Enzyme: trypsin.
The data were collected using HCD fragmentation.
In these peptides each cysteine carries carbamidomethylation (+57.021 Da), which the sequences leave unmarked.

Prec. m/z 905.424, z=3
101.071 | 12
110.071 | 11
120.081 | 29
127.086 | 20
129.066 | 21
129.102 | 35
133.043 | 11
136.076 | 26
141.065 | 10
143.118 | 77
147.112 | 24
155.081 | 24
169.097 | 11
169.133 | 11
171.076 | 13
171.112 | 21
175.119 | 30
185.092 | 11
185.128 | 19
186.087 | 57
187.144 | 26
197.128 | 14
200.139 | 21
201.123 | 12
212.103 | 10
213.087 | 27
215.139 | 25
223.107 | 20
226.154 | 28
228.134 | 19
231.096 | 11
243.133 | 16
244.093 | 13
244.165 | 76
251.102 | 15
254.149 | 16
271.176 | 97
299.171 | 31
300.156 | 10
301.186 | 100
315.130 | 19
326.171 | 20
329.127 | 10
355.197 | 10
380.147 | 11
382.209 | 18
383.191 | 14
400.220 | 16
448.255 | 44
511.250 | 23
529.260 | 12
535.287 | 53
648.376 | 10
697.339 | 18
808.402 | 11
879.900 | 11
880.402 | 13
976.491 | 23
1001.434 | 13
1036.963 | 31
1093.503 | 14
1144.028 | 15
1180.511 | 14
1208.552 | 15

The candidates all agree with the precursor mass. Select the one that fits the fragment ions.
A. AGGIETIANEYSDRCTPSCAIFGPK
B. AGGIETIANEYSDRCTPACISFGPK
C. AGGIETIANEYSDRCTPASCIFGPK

Final answer: B, AGGIETIANEYSDRCTPACISFGPK. Matches among the b and y ions: 16 for A, 19 for B and 17 for C.

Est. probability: 0.99
Peak assignments: [(301.186, "y3"), (271.176, "a4"), (143.118, "int GI-28"), (244.165, "y2"), (186.087, "b3"), (535.287, "y5"), (448.255, "y4"), (129.102, "y1-18"), (1036.963, "y18^2"), (299.171, "b4"), (120.081, "imm. F"), (226.154, "y2-18"), (213.087, "int ET-18"), (136.076, "imm. Y"), (187.144, "int TI-28"), (215.139, "int TI"), (147.112, "y1"), (155.081, "int GP"), (976.491, "y9"), (511.250, "b6-18"), (129.066, "b2"), (171.112, "int GI"), (127.086, "int GP-28"), (223.107, "int YS-28"), (228.134, "int GGI"), (315.130, "int ANE"), (185.128, "int IA"), (697.339, "y12^2"), (400.220, "int TIAN"), (243.133, "int IE"), (1208.552, "y21^2"), (1144.028, "y20^2"), (251.102, "int YS"), (197.128, "int TI-18"), (1093.503, "y19^2"), (244.093, "int NE"), (1001.434, "y17^2"), (880.402, "y15^2 iso1"), (529.260, "b6"), (101.071, "a2"), (201.123, "int IS"), (133.043, "imm. C(cam)"), (169.097, "int PA"), (231.096, "int ET"), (808.402, "y7"), (380.147, "int EYS"), (879.900, "y15^2"), (648.376, "y6"), (329.127, "int PAC"), (300.156, "int GIE")]